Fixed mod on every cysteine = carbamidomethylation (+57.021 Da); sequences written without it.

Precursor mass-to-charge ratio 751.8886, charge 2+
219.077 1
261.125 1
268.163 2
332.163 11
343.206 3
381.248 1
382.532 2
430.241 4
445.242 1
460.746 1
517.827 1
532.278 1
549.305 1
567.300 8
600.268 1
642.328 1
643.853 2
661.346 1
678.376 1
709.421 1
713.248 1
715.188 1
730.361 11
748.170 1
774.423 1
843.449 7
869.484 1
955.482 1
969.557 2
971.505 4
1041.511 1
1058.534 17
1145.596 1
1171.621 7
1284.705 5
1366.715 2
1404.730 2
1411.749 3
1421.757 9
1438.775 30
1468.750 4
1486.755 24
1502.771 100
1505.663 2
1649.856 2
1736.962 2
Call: M[Oxidation]ALLSQLYHSPAR
Assignment confidence: very high, 99%
Other candidates: none
Modified residues: oxidation on M1
Chemical formula: C66H107N19O19S
Calculated mass: 1501.7711 Da
Mass error: -5.6 ppm
Backbone bonds with an ion: 10 of 12
Protein: ELAV-like protein 1 (Elavl1, P70372)
Protein positions: 193-205
Species: Mus musculus
Observed mass: 1501.763 Da
Specificity: one end was not made by the enzyme
Order taken from the database: P11-R13
Assigned peaks: y3+ = 343.21, y4+ = 430.24, y5+ = 567.30, y6+ = 730.36, y7+ = 843.45, y8+ = 971.51, y9+ = 1058.53, y10+ = 1171.62, y11+ = 1284.71, y12++ = 678.38, b2+ = 219.08, b3+ = 332.16, b4+ = 445.24, b5+ = 532.28, y9-NH3+ = 1041.51, b3-CH4SO+ = 268.16, b4-CH4SO+ = 381.25, b6-H2O+ = 642.33, b7-CH4SO+ = 709.42, precursor+ = 1502.77

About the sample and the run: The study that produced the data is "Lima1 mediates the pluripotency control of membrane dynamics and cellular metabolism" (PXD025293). The sample is from Mus musculus. Sample details: treatment: proximity-dependent biotinylation of Lima1 interactors; extract: anti-biotin antibody enrichment of biotinylated peptides. The protease used was trypsin. Source instrument: timsTOF Pro. Fragment peaks have been charge-reduced to 1+ wherever their charge could be determined.